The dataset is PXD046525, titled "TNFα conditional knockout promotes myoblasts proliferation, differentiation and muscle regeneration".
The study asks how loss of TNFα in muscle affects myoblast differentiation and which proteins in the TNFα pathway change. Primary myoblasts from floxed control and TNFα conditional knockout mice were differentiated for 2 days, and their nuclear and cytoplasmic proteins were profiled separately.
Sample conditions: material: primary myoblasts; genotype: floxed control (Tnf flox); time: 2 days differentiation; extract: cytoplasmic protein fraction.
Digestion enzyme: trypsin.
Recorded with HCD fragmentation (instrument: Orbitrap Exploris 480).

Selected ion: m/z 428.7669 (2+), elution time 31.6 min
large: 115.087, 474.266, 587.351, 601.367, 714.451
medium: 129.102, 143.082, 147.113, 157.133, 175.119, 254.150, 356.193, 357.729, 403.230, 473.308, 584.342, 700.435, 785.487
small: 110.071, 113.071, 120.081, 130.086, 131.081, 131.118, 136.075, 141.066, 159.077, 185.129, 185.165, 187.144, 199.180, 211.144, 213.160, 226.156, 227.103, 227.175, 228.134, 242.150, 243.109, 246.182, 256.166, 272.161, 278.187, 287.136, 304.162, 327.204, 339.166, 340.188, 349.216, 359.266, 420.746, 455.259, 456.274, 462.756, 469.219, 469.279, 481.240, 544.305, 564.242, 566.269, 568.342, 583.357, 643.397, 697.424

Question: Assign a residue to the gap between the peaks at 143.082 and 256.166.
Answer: gap=113.084; residue=leucine or isoleucine (L/I); residue mass=113.084

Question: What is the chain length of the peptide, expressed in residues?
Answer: 8 residues long.

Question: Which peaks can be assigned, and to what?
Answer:
147.11 y1
246.18 y2
359.27 y3
473.31 y4
601.37 y5
714.45 y6
357.73 y6²⁺
785.49 y7
143.08 b2
256.17 b3
129.10 y1-H2O
130.09 y1-NH3
584.34 y5-NH3
697.42 y6-NH3
349.22 y6-NH3²⁺
481.24 b5-NH3
115.09 a2
157.13 int(AL-CO)
185.13 int(AL)
185.17 int(LV-CO)
213.16 int(LV)
228.13 int(NL)
242.15 int(LQ)
243.11 int(QN)
327.20 int(NLV)
356.19 int(LQN)
455.26 int(QNLV)
469.28 int(LQNL)

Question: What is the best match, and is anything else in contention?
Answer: AALQNLVK (confidence 99%)

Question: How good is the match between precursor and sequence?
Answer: theoretical_mz=428.7662; error=+1.7 ppm.